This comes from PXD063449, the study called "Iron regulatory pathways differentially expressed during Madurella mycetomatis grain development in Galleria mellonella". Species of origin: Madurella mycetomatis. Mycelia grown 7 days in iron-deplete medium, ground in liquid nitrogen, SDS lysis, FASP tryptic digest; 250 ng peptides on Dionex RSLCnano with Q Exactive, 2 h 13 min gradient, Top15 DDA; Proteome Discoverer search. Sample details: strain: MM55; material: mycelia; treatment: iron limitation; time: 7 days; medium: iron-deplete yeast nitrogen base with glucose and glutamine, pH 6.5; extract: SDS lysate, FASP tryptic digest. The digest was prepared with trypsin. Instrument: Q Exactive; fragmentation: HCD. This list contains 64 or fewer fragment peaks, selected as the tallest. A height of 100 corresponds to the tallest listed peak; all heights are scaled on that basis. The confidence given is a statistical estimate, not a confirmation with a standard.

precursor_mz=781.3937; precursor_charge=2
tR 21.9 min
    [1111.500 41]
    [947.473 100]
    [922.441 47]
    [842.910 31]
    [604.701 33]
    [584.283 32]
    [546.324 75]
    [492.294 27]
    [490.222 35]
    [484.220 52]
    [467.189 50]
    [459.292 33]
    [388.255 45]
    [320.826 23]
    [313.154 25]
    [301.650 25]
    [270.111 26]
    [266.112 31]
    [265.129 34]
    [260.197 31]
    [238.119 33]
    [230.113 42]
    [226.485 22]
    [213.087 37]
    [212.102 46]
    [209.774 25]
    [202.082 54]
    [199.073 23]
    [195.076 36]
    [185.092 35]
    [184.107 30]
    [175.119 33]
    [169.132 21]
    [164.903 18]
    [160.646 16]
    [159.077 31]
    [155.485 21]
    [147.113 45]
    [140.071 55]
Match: QTASNINSAESAQLK
Confidence: confident, 99%
Monoisotopic mass: 1560.7744 Da; Error: -1.0 ppm; Intensity explained: 32%; Bond coverage: 7 of 14; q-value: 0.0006; Protein match: leucine--tRNA ligase (MMYC01_202298, A0A175W8V1); Position in protein: 944-958; Protein's organism: Madurella mycetomatis
Peak identities: 147.113 y(1) | 212.102 b(2)-H2O | 213.087 b(2)-NH3 | 230.113 b(2) | 260.197 y(2) | 388.255 y(3) | 459.292 y(4) | 546.324 y(5) | 947.473 y(9)